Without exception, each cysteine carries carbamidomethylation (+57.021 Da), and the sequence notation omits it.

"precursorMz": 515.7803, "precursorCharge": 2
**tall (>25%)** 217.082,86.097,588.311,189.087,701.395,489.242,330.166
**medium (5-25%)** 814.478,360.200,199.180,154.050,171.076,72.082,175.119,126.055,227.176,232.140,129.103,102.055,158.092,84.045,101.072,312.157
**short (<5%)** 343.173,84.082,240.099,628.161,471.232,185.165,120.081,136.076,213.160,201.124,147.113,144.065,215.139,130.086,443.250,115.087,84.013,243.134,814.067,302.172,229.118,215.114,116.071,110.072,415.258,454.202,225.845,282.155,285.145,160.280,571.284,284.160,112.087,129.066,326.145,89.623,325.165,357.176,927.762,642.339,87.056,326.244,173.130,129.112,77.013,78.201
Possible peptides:
1. SELLVEQGR, probability 99%
Elemental formula: C43H75N13O16 | Monoisotopic mass: 1029.5455 Da | Share of listed intensity explained: 85% | Cleavages seen: 7 of 8 | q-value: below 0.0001 | From protein: DNA repair protein RAD50 (RAD50, Q92878) | Protein positions: 344-352 | Stretches of unproven order: S1-E2
Ion assignments:
| m/z | ion |
|---|---|
| 175.119 | y1 |
| 232.140 | y2 |
| 360.200 | y3 |
| 489.242 | y4 |
| 588.311 | y5 |
| 701.395 | y6 |
| 814.478 | y7 |
| 217.082 | b2 |
| 330.166 | b3 |
| 443.250 | b4 |
| 158.092 | y1-NH3 |
| 215.114 | y2-NH3 |
| 343.173 | y3-NH3 |
| 471.232 | y4-H2O |
| 571.284 | y5-NH3 |
| 312.157 | b3-H2O |
| 189.087 | a2 |
| 302.172 | a3 |
| 415.258 | a4 |
| 185.165 | int(LV-CO) |
| 199.180 | int(LL-CO) |
| 201.124 | int(VE-CO) |
| 213.160 | int(LV) |
| 215.139 | int(EL-CO) |
| 227.176 | int(LL) |
| 229.118 | int(VE) |
| 243.134 | int(EL) |
| 326.244 | int(LLV) |
| 357.176 | int(VEQ) |
| 72.082 | imm. V |
| 84.045 | imm. E-H2O |
| 86.097 | imm. L/I |
| 101.072 | imm. Q |
| 102.055 | imm. E |
| 112.087 | imm. R-NH3 |

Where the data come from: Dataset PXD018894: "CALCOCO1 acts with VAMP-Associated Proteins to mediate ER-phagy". Biological source: Homo sapiens. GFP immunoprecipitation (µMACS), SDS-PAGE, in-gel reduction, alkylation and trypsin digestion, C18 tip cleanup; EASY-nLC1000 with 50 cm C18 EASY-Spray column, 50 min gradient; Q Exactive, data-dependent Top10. Sample conditions: strain: Flp-In T-REx HEK293; material: cell lysate; genotype: stable expression of EGFP-CALCOCO1; treatment: bait: EGFP-CALCOCO1; extract: GFP immunoprecipitate. Protease for the digest: trypsin. Fragment spectra were generated by HCD and measured on Q Exactive.